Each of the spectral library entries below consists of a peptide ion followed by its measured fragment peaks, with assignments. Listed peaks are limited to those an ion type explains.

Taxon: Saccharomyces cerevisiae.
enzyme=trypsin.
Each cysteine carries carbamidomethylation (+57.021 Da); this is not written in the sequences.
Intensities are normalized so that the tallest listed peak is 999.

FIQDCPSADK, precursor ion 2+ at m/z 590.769
BEGIN PEAKS
233.166 (I=281) a2
256.128 (I=23) PSA internal
261.161 (I=198) b2
333.176 (I=24) y3
371.155 (I=94) PSAD internal
389.218 (I=164) b3
420.207 (I=45) y4
499.250 (I=102) y5-H2O
504.244 (I=117) b4
508.718 (I=24) y9-NH3++
517.259 (I=432) y5
646.261 (I=28) b5-H2O
660.268 (I=66) y6-NH3
677.292 (I=276) y6
792.316 (I=505) y7
902.361 (I=225) b8-NH3
903.347 (I=408) y8-NH3
920.374 (I=999) y8
1033.456 (I=322) y9
1180.524 (I=527) precursor
END PEAKS
Conf.: 99%